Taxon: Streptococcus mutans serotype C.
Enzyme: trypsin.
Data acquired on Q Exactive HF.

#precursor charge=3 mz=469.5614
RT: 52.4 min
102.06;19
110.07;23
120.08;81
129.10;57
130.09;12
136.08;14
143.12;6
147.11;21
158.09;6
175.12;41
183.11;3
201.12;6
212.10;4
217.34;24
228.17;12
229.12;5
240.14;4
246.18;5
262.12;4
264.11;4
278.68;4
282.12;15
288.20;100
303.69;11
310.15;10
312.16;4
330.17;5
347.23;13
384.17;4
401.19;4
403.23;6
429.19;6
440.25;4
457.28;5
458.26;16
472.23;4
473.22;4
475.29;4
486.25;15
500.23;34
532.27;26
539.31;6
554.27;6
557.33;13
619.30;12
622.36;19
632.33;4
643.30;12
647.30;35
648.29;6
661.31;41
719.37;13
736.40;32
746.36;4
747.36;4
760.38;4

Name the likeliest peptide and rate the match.
SGHFAFVEEDIR - 99%

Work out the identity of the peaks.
[(102.06, "imm(E)"), (110.07, "imm(H)"), (120.08, "imm(F)"), (158.09, "y1-NH3"), (175.12, "y1"), (201.12, "internal-VE-CO"), (229.12, "internal-VE"), (264.11, "b3-H2O"), (282.12, "b3"), (288.20, "y2"), (401.19, "a4"), (403.23, "y3"), (429.19, "b4"), (472.23, "a5"), (500.23, "b5"), (532.27, "y4"), (554.27, "y9-H2O^2"), (643.30, "y5-H2O"), (647.30, "b6"), (661.31, "y5"), (746.36, "b7"), (760.38, "y6")]
Apparently also in the isolation window: VKIDTINFQTVK, 3+, precursor 469.27. Ions: y1 147.11, b2 228.17, y3 347.23, y4 475.29, b5 557.33, y5 622.36, y6 736.40